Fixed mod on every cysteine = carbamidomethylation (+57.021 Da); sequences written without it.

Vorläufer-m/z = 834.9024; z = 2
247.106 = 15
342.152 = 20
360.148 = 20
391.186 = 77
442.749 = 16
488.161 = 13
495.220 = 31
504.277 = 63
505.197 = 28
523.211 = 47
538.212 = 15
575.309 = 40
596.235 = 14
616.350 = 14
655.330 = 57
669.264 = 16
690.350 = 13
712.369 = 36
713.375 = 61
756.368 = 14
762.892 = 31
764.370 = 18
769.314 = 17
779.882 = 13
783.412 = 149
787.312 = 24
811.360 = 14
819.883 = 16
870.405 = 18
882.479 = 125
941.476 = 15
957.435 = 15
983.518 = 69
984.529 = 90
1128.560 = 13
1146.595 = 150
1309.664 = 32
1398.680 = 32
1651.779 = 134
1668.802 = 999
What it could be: {"GSQSYYTVAHAISER": 0.99}
Modified residues: none
Theoretical neutral mass: 1667.7903 Da
Precursor mass error: -0.1 ppm
Intensity explained: 78%
Backbone bonds with an ion: 9 of 14
Source protein: SWI/SNF-related matrix-associated actin-dependent regulator of chromatin subfamily A member 2 (Smarca2, Q6DIC0)
Taxon: Mus musculus
Neutral mass: 1667.790 Da
Order not fixed by the main ion series: G1-S4, S13-R15
Ions assigned:
247.106 = 15 none
342.152 = 20 none
360.148 = 20 b4
391.186 = 77 y3
442.749 = 16 none
488.161 = 13 none
495.220 = 31 a5
504.277 = 63 y4
505.197 = 28 b5-H2O
523.211 = 47 b5
538.212 = 15 none
575.309 = 40 y5
596.235 = 14 none
616.350 = 14 none
655.330 = 57 y11 2+
669.264 = 16 b6-NH3
690.350 = 13 none
712.369 = 36 y6
713.375 = 61 none
756.368 = 14 none
762.892 = 31 none
764.370 = 18 none
769.314 = 17 b7-H2O
779.882 = 13 none
783.412 = 149 y7
787.312 = 24 b7
811.360 = 14 none
819.883 = 16 none
870.405 = 18 none
882.479 = 125 y8
941.476 = 15 none
957.435 = 15 b9
983.518 = 69 y9
984.529 = 90 none
1128.560 = 13 y10-H2O
1146.595 = 150 y10
1309.664 = 32 y11
1398.680 = 32 none
1651.779 = 134 none
1668.802 = 999 parent

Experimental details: Sampled organism(s): Mus musculus. Experimental condition: material: sperm from caudal epididymis; time: 8 weeks old; multiplexed genotypes: Tmem232 knockout and wild type. Enzymatic digestion was performed using trypsin. Acquisition was done on timsTOF Pro. These are deconvoluted peaks, so an ion of higher charge, the precursor included, can appear at its 1+ m/z.